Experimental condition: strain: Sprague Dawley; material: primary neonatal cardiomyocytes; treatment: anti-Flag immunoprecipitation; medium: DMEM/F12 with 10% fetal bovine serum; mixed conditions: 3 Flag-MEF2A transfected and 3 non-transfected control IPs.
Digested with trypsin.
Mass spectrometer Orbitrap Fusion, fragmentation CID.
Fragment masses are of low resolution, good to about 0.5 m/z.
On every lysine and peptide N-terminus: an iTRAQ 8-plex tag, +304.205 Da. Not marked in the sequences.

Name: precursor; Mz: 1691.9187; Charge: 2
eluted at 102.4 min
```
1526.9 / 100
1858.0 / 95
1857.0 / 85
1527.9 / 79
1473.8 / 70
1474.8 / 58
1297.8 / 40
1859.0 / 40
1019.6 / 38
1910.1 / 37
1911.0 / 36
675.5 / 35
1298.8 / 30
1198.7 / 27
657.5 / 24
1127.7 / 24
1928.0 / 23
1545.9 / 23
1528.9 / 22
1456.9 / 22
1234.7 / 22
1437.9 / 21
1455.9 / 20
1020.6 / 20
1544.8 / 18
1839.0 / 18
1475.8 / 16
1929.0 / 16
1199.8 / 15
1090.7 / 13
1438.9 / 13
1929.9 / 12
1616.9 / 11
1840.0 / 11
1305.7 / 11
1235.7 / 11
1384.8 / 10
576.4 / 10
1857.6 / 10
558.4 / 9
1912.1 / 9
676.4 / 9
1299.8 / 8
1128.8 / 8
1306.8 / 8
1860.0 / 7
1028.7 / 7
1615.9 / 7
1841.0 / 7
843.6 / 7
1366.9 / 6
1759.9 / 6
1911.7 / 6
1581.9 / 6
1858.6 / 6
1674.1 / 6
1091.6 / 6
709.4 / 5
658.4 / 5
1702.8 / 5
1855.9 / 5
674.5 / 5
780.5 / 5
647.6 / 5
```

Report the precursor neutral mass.
Mass (neutral) 3381.823 Da, computed as (m/z − 1.00728) × 2.

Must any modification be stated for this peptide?
Negative.

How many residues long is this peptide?
The peptide has 33 residues.

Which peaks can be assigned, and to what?
- 558.4: b3-H2O
- 576.4: b3
- 647.6: a4
- 657.5: b4-H2O
- 675.5: b4
- 676.4: b4 M+1
- 709.4: y3
- 780.5: y4
- 843.6: b6
- 1019.6: y7
- 1020.6: y7 M+1
- 1028.7: b9
- 1090.7: y8
- 1091.6: y8 M+1
- 1127.7: b10
- 1198.7: b11
- 1199.8: b11 M+1
- 1234.7: y10
- 1235.7: y10 M+1
- 1297.8: b12
- 1298.8: b12 M+1
- 1305.7: y11
- 1306.8: y11 M+1
- 1366.9: b13-H2O
- 1384.8: b13
- 1437.9: b14-H2O
- 1438.9: b14-H2O M+1
- 1455.9: b14
- 1473.8: y13
- 1474.8: y13 M+1
- 1526.9: b15
- 1527.9: b15 M+1
- 1544.8: y14
- 1615.9: y15
- 1702.8: y16
- 1759.9: y17
- 1839.0: b19 or y18-H2O
- 1857.0: y18
- 1910.1: b20
- 1911.0: b20 M+1
- 1928.0: y19
- 1929.0: y19 M+1

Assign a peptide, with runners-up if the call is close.
#1 LASVPAGGAVAVSAAPGSAAPAAGSAPAAAEEK, confident, 99%

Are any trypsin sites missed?
No site was missed.